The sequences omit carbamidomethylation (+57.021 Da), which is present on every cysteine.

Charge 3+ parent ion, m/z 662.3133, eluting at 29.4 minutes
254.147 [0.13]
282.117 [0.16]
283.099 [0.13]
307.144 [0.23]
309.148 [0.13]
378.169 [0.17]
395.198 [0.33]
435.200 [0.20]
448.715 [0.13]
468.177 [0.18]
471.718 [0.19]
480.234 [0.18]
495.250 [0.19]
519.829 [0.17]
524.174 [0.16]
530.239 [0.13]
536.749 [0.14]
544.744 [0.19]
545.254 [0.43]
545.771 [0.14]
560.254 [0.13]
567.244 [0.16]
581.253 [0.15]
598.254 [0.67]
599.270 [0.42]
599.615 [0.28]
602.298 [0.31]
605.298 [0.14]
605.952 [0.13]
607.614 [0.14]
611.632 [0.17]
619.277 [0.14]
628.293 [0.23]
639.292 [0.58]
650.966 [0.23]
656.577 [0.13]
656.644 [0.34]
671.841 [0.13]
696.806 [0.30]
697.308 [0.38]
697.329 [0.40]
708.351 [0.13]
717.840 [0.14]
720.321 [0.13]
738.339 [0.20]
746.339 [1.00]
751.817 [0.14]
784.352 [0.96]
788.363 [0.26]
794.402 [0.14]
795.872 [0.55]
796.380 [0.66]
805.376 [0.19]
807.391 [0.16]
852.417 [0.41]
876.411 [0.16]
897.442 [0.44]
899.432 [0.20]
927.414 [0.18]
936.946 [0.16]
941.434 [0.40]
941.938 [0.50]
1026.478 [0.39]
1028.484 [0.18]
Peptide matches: unassigned
Precursor neutral mass: 1983.918 Da

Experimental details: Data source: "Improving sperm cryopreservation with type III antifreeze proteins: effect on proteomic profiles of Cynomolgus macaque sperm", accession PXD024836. Conditions of this sample: organism: Macaca fascicularis; material: sperm. Proteolysis was carried out with trypsin. Data acquired on timsTOF Pro.